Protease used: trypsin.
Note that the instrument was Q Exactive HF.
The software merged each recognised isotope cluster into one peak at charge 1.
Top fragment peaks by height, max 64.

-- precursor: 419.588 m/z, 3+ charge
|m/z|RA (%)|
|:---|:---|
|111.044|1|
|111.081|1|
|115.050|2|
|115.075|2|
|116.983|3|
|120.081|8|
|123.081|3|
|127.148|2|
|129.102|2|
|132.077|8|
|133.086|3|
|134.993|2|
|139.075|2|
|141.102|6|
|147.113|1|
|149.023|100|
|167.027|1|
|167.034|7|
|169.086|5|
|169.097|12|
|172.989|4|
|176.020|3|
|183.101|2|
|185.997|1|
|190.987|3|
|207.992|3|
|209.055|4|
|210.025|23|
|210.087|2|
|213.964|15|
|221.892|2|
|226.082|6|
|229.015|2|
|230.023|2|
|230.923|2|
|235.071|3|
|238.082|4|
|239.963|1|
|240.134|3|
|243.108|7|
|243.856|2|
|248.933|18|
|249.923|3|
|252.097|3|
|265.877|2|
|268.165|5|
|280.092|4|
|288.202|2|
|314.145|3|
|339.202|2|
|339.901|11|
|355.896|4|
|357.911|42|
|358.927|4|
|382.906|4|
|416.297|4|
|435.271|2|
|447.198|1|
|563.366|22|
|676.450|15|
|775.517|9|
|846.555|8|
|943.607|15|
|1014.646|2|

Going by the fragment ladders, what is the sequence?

The precursor's neutral mass is 1255.742 Da, given m/z 419.588 and charge 3+.

y series (read from the C-terminus; start 19.018, water plus a proton):
y1 147.113: +128.095 = K
y3 416.297: +269.184 = maybe L/I + R; order not shown
y4 563.366: +147.069 = F
y5 676.450: +113.084 = L/I
y6 775.517: +99.067 = V
y7 846.555: +71.038 = A
y8 943.607: +97.052 = P
y9 1014.646: +71.039 = A
MH+ - last y ion: 242.10 = maybe N + Q; order not shown

b ions, from the N-terminus, starting at a proton (1.007):
b2 243.108: +242.101 = maybe N + Q; order not shown
b3 314.145: +71.037 = A

Combined: {242.101}APAVLF{269.184}K. These steps give only the mass of each gap. L stands for leucine or isoleucine, which have the same mass.

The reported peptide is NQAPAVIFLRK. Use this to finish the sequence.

Gap 242.101 -> NQ (242.102)
Gap 269.184 -> LR (269.185)
Its calculated mass is 1255.740 Da, and the precursor gives 1255.742.

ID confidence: secure, 99%
Identified fragments: {"imm F": 120.081, "y1-H2O": 129.102, "y1": 147.113, "b2-NH3": 226.082, "internal APA": 240.134, "b2": 243.108, "internal PAV": 268.165, "b3": 314.145, "internal APAV": 339.202, "y3": 416.297, "y4": 563.366, "y5": 676.450, "y6": 775.517, "y7": 846.555, "y8": 943.607, "y9": 1014.646}